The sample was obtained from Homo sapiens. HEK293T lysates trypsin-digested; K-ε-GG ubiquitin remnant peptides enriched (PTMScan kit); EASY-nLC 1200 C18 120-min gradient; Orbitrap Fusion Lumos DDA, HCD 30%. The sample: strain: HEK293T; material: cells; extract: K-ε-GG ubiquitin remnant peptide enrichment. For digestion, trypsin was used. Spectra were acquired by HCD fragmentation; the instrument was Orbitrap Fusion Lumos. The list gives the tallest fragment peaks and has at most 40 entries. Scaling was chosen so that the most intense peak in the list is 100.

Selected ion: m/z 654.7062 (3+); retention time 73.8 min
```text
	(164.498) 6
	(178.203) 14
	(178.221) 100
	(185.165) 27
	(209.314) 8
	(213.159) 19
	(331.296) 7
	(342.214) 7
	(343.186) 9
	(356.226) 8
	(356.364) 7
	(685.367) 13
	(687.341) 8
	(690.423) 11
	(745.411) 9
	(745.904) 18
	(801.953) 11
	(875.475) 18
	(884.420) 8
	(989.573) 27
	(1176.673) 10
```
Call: LVFLGEQSVGK[GG]TSLITR, 0.90
Calculated mass: 1961.0946 Da
Error: +1.1 ppm
Share of listed intensity explained: 38%
Observed mass: 1961.097 Da
Order not shown by the fragments: L1-V2, G5-V9, G10-K11, T12-R17
Interpreted peaks: a2 = 185.165 | b2 = 213.159 | b3-H2O = 342.214 | y6 = 690.423 | y13++ = 745.411 | y14++ = 801.953 | y15++ = 875.475 | y8 = 989.573